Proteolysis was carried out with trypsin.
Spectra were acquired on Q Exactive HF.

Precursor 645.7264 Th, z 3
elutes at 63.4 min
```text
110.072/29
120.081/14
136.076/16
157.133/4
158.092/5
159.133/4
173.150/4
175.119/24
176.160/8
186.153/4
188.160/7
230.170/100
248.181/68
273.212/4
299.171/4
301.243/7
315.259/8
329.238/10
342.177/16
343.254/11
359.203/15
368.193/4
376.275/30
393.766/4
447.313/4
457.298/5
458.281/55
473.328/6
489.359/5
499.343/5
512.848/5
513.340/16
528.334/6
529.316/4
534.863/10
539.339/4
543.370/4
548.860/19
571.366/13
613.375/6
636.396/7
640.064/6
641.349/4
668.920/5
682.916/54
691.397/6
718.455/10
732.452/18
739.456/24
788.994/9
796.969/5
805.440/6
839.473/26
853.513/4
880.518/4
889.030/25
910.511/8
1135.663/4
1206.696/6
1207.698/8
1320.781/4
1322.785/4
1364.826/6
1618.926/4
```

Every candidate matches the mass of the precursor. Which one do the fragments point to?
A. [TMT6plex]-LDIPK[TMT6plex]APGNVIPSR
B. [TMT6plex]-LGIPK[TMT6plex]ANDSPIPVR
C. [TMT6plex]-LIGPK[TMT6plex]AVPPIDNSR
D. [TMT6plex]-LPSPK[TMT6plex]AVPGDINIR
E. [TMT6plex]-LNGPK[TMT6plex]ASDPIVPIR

Chosen: A ([TMT6plex]-LDIPK[TMT6plex]APGNVIPSR).

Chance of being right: 99%
Assignments:
cleaved tag 230.170
b2 458.281
b9 2+ 682.916
y8 839.473
y1 175.119
y12 2+ 739.456
b6 2+ 548.860
b10 2+ 732.452
b5 2+ 513.340
y3-NH3 342.177
y3 359.203
b3 571.366
b1 343.254
b11 2+ 788.994
y9 910.511
a1 315.259
b9 1364.826
y13 2+ 796.969
y1-NH3 158.092
a3 543.370
internal PGNV 368.193